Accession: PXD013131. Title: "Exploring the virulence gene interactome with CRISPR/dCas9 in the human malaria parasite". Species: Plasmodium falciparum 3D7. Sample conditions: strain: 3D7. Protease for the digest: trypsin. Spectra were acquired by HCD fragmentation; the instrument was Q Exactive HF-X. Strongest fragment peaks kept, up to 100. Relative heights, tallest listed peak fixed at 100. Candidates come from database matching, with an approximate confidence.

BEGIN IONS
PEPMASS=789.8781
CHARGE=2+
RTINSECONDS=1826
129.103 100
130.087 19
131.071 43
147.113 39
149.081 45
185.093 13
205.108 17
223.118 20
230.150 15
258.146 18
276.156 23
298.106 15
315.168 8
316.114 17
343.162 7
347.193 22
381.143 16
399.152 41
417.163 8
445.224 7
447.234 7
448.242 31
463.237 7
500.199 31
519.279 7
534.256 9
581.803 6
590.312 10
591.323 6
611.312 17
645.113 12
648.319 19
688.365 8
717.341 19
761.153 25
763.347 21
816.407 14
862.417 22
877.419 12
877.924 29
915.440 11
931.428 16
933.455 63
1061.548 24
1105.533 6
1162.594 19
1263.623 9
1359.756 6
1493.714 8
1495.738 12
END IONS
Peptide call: (fo)-GETTTKAVDAETAEK [90%]
Mods: formylation on the N-terminus | Formula: C64H107N17O29 | Calculated monoisotopic mass: 1577.7421 Da | Error: -0.3 ppm | Neutral mass: 1577.742 Da
Assigned peaks: 147.113 = y1 +K, 276.156 = y2 +E, 347.193 = y3 +A, 448.242 = y4 +T, 648.319 = y6 +AE, 763.347 = y7 +D, 862.417 = y8 +V, 933.455 = y9 +A, 1061.548 = y10 +K, 1162.594 = y11 +T, 581.803 = y11(2+), 1493.714 = y14 +ETT, 316.114 = b3 +(fo)-GET, 417.163 = b4 +T, 717.341 = b7 +TKA, 816.407 = b8 +V, 931.428 = b9 +D, 129.103 = y1-H2O, 130.087 = y1-NH3, 258.146 = y2-H2O, 915.440 = y9-H2O, 298.106 = b3-H2O, 399.152 = b4-H2O, 500.199 = b5-H2O, 230.150 = internal TK